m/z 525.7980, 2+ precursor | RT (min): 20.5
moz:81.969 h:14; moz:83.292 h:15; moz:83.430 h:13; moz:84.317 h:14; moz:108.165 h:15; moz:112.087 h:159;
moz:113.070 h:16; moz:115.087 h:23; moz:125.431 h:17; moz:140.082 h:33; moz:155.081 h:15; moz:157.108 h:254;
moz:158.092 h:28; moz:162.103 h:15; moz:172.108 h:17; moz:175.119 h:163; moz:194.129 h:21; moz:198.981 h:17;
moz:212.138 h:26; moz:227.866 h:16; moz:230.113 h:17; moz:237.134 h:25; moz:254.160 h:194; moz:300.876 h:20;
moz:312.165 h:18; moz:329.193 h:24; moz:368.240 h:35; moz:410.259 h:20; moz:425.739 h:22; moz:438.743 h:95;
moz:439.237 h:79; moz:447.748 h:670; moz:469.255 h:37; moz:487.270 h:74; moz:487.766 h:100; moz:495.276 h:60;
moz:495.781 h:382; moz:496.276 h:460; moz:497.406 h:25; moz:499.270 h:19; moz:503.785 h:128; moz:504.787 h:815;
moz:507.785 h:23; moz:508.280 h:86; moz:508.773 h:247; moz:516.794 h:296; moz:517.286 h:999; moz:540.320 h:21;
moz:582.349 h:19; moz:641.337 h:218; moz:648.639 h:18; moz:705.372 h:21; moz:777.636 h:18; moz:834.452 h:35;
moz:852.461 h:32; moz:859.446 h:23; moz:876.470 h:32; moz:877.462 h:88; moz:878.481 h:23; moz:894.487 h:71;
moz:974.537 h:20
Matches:
1. RPRPGTGPGR 99%
Mods: none | Calculated monoisotopic mass: 1049.5843 Da | Error: -2.7 ppm | Cleavages seen: 5 of 9 | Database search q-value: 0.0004 | From protein: Prolargin (PRELP, P51888) | Residues: 25-34 | Species: Homo sapiens | Residues the ladder does not order: P4-G7, P8-G9
Peak annotations: 517.286 (precursor-NH3^2+), 447.748 (y9^2+), 516.794 (precursor-H2O^2+), 157.108 (y1-H2O), 641.337 (y7), 254.160 (b2), 175.119 (y1), 112.087 (imm. R-NH3), 438.743 (b9^2+), 877.462 (y9-NH3), 439.237 (y9-NH3^2+), 894.487 (y9), 469.255 (y5-H2O), 876.470 (b9), 158.092 (y1-NH3), 237.134 (b2-NH3), 329.193 (y3), 859.446 (b9-NH3), 705.372 (b7-NH3), 410.259 (b3), 312.165 (y3-NH3), 155.081 (int PG)

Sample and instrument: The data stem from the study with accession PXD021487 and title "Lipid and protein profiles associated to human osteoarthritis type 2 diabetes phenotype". Organism(s): Homo sapiens. Conditions of this sample: material: cartilage tissue; clinical group: osteoarthritis; extract: tryptic peptide digest. Proteins were proteolysed with trypsin. The mass spectrometer used was Q Exactive, with HCD as the fragmentation method.